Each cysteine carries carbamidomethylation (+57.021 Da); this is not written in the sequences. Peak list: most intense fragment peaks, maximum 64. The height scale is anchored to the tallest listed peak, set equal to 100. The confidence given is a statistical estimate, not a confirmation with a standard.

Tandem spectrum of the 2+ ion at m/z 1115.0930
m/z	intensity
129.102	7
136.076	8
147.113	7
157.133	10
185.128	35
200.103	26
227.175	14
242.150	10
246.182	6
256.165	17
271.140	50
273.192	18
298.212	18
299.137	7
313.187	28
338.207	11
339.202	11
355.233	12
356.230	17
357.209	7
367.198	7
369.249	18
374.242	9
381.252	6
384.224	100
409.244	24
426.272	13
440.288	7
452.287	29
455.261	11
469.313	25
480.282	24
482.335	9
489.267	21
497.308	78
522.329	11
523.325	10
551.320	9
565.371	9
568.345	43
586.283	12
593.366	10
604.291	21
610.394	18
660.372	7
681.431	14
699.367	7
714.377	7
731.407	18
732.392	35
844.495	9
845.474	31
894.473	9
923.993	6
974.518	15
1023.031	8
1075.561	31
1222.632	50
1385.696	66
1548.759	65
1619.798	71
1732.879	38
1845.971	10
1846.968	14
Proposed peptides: {"IAAQLLAYYFTELKDDQVK": 0.99}
PTMs: none
Calculated mass: 2228.1729 Da
Cleavages seen: 17 of 18
Organism: Homo sapiens
Observed mass: 2228.171 Da
Peak labels: 147.11 is y1 | 246.18 is y2 | 374.24 is y3 | 489.27 is y4 | 604.29 is y5 | 732.39 is y6 | 845.47 is y7 | 974.52 is y8 | 1075.56 is y9 | 1222.63 is y10 | 1385.70 is y11 | 1548.76 is y12 | 1619.80 is y13 | 1732.88 is y14 | 1845.97 is y15 | 1023.03 is y17++ | 185.13 is b2 | 256.17 is b3 | 384.22 is b4 | 497.31 is b5 | 610.39 is b6 | 681.43 is b7 | 844.50 is b8 | 129.10 is y1-H2O | 356.23 is y3-H2O | 586.28 is y5-H2O | 714.38 is y6-H2O | 367.20 is b4-NH3 | 480.28 is b5-NH3 | 593.37 is b6-NH3 | 157.13 is a2 | 469.31 is a5 | 200.10 is internal AQ | 227.18 is internal LL | 242.15 is internal QL | 271.14 is internal AAQ | 298.21 is internal LLA | 313.19 is internal AQL | 355.23 is internal QLL | 426.27 is internal AQLL | 136.08 is Imm-Y | 1846.97 is y15 13C

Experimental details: Source organism: Homo sapiens. Digestion was done with trypsin. The peptide ions were fragmented by HCD.